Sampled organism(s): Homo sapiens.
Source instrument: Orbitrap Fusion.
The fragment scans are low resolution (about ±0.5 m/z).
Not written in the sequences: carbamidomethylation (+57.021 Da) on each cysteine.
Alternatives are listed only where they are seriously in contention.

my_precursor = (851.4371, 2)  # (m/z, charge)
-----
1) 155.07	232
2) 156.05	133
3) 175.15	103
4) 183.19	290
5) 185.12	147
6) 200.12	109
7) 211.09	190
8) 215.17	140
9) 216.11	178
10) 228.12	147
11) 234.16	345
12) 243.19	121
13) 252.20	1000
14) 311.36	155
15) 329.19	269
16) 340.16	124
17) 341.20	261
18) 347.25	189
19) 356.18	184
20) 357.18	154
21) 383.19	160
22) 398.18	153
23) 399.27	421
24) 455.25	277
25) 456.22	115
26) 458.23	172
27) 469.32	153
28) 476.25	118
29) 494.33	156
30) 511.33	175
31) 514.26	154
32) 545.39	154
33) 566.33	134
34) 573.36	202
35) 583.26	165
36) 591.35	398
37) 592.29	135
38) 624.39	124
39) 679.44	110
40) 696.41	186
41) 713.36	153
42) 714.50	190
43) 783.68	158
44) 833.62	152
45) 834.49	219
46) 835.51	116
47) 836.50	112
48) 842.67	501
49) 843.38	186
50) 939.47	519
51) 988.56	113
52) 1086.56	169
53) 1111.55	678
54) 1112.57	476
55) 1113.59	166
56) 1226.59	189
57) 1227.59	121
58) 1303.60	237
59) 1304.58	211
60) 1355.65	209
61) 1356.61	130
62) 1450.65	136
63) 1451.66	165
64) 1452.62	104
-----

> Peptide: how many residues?
15 residues in total.

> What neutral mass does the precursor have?
Take the m/z, subtract 1.00728, multiply what remains by 2, and you get 1700.860 Da.

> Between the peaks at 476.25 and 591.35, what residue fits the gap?
The step is 115.10; aspartate (D) has residue mass 115.03 and matches it.

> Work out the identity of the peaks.
155.07 -> y1 | 252.20 -> y2 | 399.27 -> y3 | 514.26 -> y4 | 714.50 -> y6 | 1111.55 -> y10 | 1226.59 -> y11 | 1355.65 -> y12 | 783.68 -> y14++ | 234.16 -> b2 | 347.25 -> b3 | 476.25 -> b4 | 591.35 -> b5 | 988.56 -> b9 | 545.39 -> b10++ | 1303.60 -> b12 | 1450.65 -> b13 | 696.41 -> y6-H2O | 1451.66 -> y13-NH3 | 216.11 -> b2-H2O | 329.19 -> b3-H2O | 458.23 -> b4-H2O | 573.36 -> b5-H2O | 842.67 -> precursor-H2O++ | 592.29 -> b5 iso1 | 1112.57 -> y10 iso1 | 1227.59 -> y11 iso1 | 1304.58 -> b12 iso1 | 1356.61 -> y12 iso1 | 1452.62 -> y13-NH3 iso1

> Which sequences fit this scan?
- K[Label:13C(6)15N(2)]PIEDPANDTVDFPK[Label:13C(6)15N(2)] (confident, 99%)